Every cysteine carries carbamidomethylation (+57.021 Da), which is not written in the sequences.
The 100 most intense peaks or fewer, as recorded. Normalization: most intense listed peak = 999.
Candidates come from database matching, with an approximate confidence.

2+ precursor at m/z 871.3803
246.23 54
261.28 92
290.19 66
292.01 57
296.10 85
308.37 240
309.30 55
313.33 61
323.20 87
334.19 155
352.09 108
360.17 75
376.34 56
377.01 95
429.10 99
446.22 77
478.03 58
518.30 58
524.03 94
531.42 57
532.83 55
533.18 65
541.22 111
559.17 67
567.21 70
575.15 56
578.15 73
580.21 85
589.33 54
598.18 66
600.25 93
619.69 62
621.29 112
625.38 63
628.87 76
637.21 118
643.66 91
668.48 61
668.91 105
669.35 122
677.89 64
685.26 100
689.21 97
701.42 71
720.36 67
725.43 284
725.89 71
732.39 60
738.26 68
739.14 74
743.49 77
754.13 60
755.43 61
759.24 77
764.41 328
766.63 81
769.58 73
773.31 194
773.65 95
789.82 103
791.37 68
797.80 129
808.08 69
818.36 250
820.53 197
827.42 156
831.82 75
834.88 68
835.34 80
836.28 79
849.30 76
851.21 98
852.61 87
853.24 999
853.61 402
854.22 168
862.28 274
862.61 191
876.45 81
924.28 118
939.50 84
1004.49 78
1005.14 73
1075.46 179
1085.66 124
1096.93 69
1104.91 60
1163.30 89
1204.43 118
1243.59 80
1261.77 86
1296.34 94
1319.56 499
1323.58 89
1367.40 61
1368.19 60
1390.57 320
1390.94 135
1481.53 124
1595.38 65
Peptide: LTHADEAEGGGEEAGGGGK (confidence 0.99)
Modifications: none
Formula: C69H108N22O31
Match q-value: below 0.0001
Protein match: Uncharacterized protein (AB1Y20_020815, A0AB34JVP8)
Precursor neutral mass: 1740.746 Da
Peaks accounted for: 261.28 is y3, 334.19 is b3-H2O, 352.09 is b3, 446.22 is y6, 575.15 is y7, 720.36 is b7-H2O, 738.26 is b7, 764.41 is y17^2, 818.36 is y10, 849.30 is b8-H2O, 862.28 is parent-H2O^2, 924.28 is b9, 1004.49 is y12, 1075.46 is y13, 1204.43 is y14, 1296.34 is b13, 1319.56 is y15, 1367.40 is b14, 1390.57 is y16, 1481.53 is b16

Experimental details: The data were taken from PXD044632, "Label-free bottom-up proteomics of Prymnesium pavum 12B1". Source organism: Prymnesium parvum. Experimental condition: strain: 12B1; material: lyophilized cell pellet; extract: tryptic peptides (urea/SDS lysate). Proteolysis was carried out with trypsin. These are CID spectra acquired on Orbitrap Fusion. Low-resolution MS/MS; allow 0.5 m/z on fragment masses.